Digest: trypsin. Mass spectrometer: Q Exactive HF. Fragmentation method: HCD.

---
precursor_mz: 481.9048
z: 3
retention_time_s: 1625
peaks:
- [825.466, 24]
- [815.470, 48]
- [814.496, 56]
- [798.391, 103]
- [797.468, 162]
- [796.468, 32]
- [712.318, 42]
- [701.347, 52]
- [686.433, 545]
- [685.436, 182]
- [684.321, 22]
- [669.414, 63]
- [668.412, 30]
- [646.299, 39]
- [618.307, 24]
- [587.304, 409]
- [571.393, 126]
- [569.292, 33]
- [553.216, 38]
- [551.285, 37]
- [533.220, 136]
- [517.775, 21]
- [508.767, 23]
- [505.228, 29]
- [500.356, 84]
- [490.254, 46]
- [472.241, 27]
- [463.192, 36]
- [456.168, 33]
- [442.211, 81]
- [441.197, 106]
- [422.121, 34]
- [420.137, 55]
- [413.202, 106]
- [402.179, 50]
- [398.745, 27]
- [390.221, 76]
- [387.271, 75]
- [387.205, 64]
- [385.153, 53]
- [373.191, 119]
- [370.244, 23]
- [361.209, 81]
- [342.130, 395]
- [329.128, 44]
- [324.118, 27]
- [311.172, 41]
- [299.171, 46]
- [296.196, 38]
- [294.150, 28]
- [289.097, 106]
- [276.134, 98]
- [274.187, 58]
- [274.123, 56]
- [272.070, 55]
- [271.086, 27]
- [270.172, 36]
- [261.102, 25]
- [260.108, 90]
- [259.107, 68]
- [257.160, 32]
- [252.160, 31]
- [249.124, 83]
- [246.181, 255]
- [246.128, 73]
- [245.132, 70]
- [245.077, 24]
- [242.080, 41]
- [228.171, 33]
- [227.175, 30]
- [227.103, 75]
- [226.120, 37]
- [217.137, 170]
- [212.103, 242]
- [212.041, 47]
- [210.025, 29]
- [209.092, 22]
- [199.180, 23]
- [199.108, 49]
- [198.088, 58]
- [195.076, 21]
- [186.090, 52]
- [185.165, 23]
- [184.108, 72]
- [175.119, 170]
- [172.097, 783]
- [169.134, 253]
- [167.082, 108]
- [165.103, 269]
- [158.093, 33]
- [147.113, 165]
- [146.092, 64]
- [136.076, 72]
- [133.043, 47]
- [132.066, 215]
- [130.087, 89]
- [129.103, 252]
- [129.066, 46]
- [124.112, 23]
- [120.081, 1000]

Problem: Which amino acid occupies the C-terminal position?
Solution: K (lysine).

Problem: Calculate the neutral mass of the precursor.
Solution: 1442.693 Da, which is the difference m/z − 1.00728 multiplied by 3.

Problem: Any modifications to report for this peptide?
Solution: Yes; carbamidomethylation on C4.

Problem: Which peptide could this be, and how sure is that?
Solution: LMQC(cam)LPNPEDVK - firm

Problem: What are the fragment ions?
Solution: 129.103 = y1-H2O, 130.087 = y1-NH3, 133.043 = imm. C(cam), 147.113 = y1, 217.137 = a2, 228.171 = y2-H2O, 245.132 = b2, 246.181 = y2, 361.209 = y3, 373.191 = b3, 472.241 = y4-H2O, 490.254 = y4, 505.228 = a4, 533.220 = b4, 569.292 = y5-H2O, 587.304 = y5, 618.307 = a5, 646.299 = b5, 684.321 = y6-NH3, 701.347 = y6
Apparently also in the isolation window: FQNALLVR, charge 2, m/z 480.79; its peaks: 175.119 = y1, 274.187 = y2, 276.134 = b2, 387.271 = y3, 500.356 = y4, 571.393 = y5, 685.436 = y6